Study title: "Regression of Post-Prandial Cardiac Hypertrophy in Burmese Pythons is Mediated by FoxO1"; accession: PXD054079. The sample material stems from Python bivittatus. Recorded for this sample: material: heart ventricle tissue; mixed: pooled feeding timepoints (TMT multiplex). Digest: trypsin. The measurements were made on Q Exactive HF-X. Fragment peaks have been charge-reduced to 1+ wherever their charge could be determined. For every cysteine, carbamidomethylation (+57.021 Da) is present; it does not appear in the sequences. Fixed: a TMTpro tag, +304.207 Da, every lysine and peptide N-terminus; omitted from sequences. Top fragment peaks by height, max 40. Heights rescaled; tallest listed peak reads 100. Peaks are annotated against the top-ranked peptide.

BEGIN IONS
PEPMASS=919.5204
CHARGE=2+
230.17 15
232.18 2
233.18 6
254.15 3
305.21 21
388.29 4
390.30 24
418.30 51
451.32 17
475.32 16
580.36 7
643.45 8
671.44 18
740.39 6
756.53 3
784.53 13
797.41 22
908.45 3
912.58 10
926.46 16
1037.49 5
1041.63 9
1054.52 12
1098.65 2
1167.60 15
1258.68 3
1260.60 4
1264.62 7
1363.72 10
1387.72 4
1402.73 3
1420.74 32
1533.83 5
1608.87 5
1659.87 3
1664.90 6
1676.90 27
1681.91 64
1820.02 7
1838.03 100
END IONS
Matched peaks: y1 (451.32); y2 (580.36); y3 (740.39); y4 (797.41); y5 (926.46); y6 (1054.52); y7 (1167.60); y9 (1363.72); y10 (1420.74); b1 (418.30); b2 (475.32); b4 (671.44); b5 (784.53); b6 (912.58); b7 (1041.63); b8 (1098.65); b9 (1258.68); b10 (1387.72); y5-18 (908.45); y6-17 (1037.49); y10-18 (1402.73); a1 (390.30); a4 (643.45); a5 (756.53); prec (1838.03); int. GPV (254.15); whole tag (305.21)
Best hit: IGPVLQEGCEK
Match confidence: 99%
Not ruled out: none close
Modified residues: only the fixed ones; Precursor mass error: -0.1 ppm; Explained intensity: 74%; Bond coverage: 9 of 10; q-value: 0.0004; Source protein: Succinate dehydrogenase [ubiquinone] flavoprotein subunit, mitochondrial (LOC103055336, A0A9F2RA87); Position in protein: 303-313; Residues the ladder does not order: P3-V4